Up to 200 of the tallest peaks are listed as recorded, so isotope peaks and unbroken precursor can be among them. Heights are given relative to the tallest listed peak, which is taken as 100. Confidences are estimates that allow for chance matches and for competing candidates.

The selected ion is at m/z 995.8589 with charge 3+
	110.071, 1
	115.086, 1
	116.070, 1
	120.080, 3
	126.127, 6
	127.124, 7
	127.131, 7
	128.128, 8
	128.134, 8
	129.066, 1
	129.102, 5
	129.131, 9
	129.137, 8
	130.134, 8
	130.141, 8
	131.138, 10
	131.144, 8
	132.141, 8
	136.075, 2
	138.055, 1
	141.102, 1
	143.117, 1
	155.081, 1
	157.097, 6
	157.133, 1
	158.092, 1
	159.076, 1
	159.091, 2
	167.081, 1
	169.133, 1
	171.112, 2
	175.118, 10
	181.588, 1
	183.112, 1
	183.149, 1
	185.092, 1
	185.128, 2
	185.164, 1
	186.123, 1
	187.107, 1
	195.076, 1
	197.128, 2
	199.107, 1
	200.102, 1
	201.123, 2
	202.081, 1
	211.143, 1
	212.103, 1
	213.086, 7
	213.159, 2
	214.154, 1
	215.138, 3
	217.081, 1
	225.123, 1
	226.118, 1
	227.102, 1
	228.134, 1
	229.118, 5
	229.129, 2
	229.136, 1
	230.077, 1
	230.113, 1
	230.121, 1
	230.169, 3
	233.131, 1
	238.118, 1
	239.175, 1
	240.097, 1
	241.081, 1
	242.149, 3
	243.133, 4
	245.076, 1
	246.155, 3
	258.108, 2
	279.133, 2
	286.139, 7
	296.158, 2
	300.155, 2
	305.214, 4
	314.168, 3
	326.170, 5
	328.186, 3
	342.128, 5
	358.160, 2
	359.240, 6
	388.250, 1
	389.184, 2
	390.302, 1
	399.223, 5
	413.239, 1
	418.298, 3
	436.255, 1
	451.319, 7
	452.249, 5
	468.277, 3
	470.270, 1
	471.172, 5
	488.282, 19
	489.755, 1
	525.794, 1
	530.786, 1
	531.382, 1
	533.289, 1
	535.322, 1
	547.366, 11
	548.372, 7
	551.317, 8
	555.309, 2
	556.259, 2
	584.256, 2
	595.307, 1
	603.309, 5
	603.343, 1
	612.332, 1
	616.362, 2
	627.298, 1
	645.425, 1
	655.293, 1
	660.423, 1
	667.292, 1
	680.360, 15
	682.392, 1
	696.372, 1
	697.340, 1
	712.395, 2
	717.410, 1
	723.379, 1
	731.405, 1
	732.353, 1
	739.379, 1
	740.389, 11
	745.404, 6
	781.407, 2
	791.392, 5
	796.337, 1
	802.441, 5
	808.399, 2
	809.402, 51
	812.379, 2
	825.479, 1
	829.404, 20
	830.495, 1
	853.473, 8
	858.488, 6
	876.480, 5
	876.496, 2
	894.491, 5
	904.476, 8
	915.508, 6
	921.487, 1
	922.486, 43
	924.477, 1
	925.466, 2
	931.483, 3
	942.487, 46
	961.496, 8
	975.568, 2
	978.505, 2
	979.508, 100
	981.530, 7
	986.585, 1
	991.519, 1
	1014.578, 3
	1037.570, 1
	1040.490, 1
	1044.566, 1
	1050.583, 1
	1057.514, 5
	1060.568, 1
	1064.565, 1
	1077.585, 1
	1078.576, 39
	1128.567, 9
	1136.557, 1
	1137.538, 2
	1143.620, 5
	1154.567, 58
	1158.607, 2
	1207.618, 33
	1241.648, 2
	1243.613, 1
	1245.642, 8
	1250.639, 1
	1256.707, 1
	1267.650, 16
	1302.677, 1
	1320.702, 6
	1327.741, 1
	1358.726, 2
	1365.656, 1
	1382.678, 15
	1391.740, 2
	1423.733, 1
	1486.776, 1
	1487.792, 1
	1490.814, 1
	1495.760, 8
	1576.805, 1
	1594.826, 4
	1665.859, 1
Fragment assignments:
- 175.12: y1
- 246.16: y2
- 359.24: y3
- 488.28: y4
- 603.31: y5
- 732.35: y6
- 829.40: y7
- 942.49: y8
- 1057.51: y9
- 1154.57: y10
- 1267.65: y11
- 1382.68: y12
- 1495.76: y13
- 1594.83: y14
- 1665.86: y15
- 452.25: b1
- 551.32: b2
- 680.36: b3
- 809.40: b4
- 922.49: b5
- 979.51: b6
- 1078.58: b7
- 1207.62: b8
- 1320.70: b9
- 1391.74: b10
- 1490.81: b11
- 158.09: y1-17
- 229.13: y2-17
- 470.27: y4-18
- 812.38: y7-17
- 924.48: y8-18
- 925.47: y8-17
- 1040.49: y9-17
- 1136.56: y10-18
- 1137.54: y10-17
- 1365.66: y12-17
- 739.38: y13-18^2+
- 1576.81: y14-18
- 616.36: b3-64
- 745.40: b4-64
- 791.39: b4-18
- 858.49: b5-64
- 904.48: b5-18
- 915.51: b6-64
- 961.50: b6-18
- 1014.58: b7-64
- 1060.57: b7-18
- 1143.62: b8-64
- 1256.71: b9-64
- 1327.74: b10-64
- 781.41: a4
- 894.49: a5
- 1050.58: a7
- 129.10: GV-28 internal
- 143.12: IG-28 internal
- 157.10: GV internal
- 157.13: LA-28 internal
- 171.11: IG internal
- 183.15: LP-28 internal
- 185.09: PD-28 internal
- 185.13: LA internal
- 185.16: VL-28 internal
- 199.11: PE-28 internal
- 201.12: VE-28 internal
- 211.14: LP internal
- 213.09: PD internal
- 213.16: VL internal
- 215.14: EI-28 internal
- 217.08: ED-28 internal
- 225.12: EI-18 internal
- 227.10: PE internal
- 229.12: VE internal
- 243.13: EI internal
- 245.08: ED internal
- 286.14: GVE internal
- 296.16: ELA-18 internal
- 300.16: EIG internal
- 314.17: ELA internal
- 326.17: DLP internal
- 328.19: VLD internal
- 342.13: PED internal
- 358.16: VEE internal
- 399.22: EIGV internal
- 413.24: VELA internal
- 471.17: PEDE internal
- 584.26: PEDEL internal
- 655.29: PEDELA internal
- 667.29: PDLPED internal
- 305.21: cleaved tag
- 126.13: tag reporter
- 127.12: tag reporter
- 127.13: tag reporter
- 128.13: tag reporter
- 128.13: tag reporter
- 129.13: tag reporter
- 129.14: tag reporter
- 130.13: tag reporter
- 130.14: tag reporter
- 131.14: tag reporter
- 131.14: tag reporter
- 132.14: tag reporter
Candidates, best first:
#1 [+304.2071]-M[+15.9949]VEEIGVELAVLDLPDLPEDELAR | confident
PTMs: a TMTpro tag on the N-terminus and oxidation on M1 | Elemental formula: C125[13C]7H218N28[15N]2O45S | Theoretical neutral mass: 2984.5589 Da | Matched intensity: 81% | Backbone bonds with an ion: 23 of 23 | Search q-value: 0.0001 | Protein: Hypoxia up-regulated protein 1 (Hyou1, Q9JKR6) | Protein positions: 695-718 | Organism: Mus musculus | Measured neutral mass: 2984.555 Da | Order not shown by the fragments: none

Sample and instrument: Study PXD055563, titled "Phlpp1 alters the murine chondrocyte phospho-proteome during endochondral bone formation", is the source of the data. The sample was taken from Mus musculus. Recorded for this sample: material: chondrocytes; extract: total protein (unenriched); fraction: 04. Protein digestion was performed with trypsin. Acquired on Orbitrap Fusion Lumos.